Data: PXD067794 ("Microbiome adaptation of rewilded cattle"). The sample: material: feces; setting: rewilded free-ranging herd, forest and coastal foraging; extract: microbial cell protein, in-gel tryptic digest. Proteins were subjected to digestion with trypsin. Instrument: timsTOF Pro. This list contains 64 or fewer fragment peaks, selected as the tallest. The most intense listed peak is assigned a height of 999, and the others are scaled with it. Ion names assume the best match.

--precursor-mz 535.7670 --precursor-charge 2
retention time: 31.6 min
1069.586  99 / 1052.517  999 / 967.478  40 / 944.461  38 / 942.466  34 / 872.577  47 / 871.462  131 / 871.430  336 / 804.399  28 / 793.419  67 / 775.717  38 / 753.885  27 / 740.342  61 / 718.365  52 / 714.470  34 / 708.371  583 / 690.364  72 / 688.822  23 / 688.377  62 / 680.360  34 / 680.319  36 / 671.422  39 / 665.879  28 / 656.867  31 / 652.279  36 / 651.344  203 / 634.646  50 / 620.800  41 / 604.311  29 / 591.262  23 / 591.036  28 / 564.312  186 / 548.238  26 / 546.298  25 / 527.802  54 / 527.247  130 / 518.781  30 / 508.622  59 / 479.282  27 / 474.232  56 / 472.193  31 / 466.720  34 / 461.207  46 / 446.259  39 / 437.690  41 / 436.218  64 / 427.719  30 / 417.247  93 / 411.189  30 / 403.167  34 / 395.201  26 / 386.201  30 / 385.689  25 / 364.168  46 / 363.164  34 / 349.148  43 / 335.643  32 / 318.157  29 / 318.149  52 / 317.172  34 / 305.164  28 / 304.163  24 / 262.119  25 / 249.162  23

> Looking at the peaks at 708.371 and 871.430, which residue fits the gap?
The gap amounts to 163.059; the matching residue is tyrosine (Y) at residue mass 163.063.

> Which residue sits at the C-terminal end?
Arginine, written R.

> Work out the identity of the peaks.
- y2, 304.163
- y5-18^2, 317.172
- b3, 363.164
- y3, 417.247
- y7^2, 436.218
- precursor-17^2, 527.247
- y4-18, 546.298
- y4, 564.312
- y5, 651.344
- y6, 708.371
- y7, 871.430
- y8, 942.466

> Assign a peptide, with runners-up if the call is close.
QAYGSFLER - 99%

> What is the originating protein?
Unconventional myosin-Ia (MYO1A, P10568), residues 629 to 637.